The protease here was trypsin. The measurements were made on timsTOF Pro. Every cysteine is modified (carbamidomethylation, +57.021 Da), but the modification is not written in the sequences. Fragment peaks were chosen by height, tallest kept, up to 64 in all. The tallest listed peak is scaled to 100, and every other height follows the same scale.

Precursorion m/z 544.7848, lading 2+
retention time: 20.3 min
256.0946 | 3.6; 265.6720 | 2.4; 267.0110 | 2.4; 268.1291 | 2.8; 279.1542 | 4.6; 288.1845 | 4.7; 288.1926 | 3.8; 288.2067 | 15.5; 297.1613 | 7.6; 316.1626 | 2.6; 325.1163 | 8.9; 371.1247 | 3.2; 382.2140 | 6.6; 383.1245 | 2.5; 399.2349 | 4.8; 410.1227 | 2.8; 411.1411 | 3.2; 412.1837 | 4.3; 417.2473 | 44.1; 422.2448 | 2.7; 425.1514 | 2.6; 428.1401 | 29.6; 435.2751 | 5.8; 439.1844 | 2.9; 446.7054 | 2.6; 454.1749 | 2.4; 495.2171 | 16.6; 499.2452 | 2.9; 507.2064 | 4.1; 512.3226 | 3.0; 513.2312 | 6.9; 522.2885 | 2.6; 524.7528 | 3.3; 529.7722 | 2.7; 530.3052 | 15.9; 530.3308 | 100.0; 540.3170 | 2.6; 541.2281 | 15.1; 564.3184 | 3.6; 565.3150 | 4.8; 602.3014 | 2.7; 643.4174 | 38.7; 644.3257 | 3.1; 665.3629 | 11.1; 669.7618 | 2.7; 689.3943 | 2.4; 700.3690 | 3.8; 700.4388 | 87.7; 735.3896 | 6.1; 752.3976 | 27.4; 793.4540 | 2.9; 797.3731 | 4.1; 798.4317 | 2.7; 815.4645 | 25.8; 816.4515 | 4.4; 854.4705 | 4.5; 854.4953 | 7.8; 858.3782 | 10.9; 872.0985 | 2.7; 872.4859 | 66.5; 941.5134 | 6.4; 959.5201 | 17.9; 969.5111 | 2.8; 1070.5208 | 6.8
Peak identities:
288.2067  y(2)
417.2473  y(3)
530.3308  y(4)
643.4174  y(5)
700.4388  y(6)
815.4645  y(7)
872.4859  y(8)
959.5201  y(9)
399.2349  y(3)-H2O
512.3226  y(4)-H2O
798.4317  y(7)-NH3
854.4705  y(8)-H2O
941.5134  y(9)-H2O
256.0946  b(3)-H2O
371.1247  b(4)-H2O
428.1401  b(5)-H2O
541.2281  b(6)-H2O
Interpretation: ESGDGLIELR
Confidence: very high
PTMs: none
Calculated monoisotopic mass: 1087.5510 Da
Mass error: +3.8 ppm
Intensity explained: 66%
Bond coverage: 8 of 9